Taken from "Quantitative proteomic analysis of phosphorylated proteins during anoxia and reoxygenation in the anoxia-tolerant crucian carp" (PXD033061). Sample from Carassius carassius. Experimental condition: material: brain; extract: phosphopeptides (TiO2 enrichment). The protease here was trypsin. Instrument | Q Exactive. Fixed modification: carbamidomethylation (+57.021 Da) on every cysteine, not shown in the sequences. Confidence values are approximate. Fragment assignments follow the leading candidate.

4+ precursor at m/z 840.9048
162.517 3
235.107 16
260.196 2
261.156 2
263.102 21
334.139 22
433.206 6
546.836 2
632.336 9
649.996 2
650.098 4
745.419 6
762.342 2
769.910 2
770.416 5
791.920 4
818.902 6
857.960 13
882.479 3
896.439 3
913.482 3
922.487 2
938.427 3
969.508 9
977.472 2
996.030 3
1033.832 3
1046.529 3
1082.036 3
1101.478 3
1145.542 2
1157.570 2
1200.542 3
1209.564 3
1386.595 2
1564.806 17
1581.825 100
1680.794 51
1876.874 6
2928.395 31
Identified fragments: y2 +NK (261.16) | y6 (632.34) | y7 +L (745.42) | y8 +H (882.48) | y9 +S (969.51) | y25 (2928.40) | b2 +DF (263.10) | b3 +A (334.14) | b4 +V (433.21) | b10 (1200.54) | b16-NH3(2+) (938.43) | a2 (235.11) | precursor(2+) (1680.79)
Matches:
1. DFAVLEDHCLAHNLQEQEIESHLASNVNK [90%]
Elemental formula: C143H222N42O50S; Precursor mass error: +1.8 ppm; Bonds covered: 9 of 28